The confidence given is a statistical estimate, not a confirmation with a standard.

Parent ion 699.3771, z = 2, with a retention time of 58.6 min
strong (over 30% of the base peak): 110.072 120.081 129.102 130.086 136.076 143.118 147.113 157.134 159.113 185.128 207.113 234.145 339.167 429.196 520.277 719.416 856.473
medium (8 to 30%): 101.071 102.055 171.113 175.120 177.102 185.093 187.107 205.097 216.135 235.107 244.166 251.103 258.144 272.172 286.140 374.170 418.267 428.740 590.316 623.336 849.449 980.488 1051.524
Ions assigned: 147.11 is y1, 234.15 is y2, 418.27 is y4, 719.42 is y7, 856.47 is y8, 428.74 is y8^2+, 185.13 is b2, 429.20 is b4, 849.45 is b8, 980.49 is b9, 1051.52 is b10, 129.10 is y1-H2O, 130.09 is y1-NH3, 216.14 is y2-H2O, 157.13 is a2, 143.12 is internal GL-CO, 171.11 is internal GL, 102.06 is imm E, 110.07 is imm H
Candidate peptides:
  AIEDIHGLMALSK | 99%
Modifications: none | Formula: C61H104N16O19S | Theoretical neutral mass: 1396.7384 Da | Precursor mass error: +0.9 ppm | Share of listed intensity explained: 53% | Bonds covered: 9 of 12 | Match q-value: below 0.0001 | Observed mass: 1396.740 Da

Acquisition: The sample is from Drosophila melanogaster. Proteolysis was carried out with trypsin. Spectra were acquired by HCD fragmentation; the instrument was Q Exactive.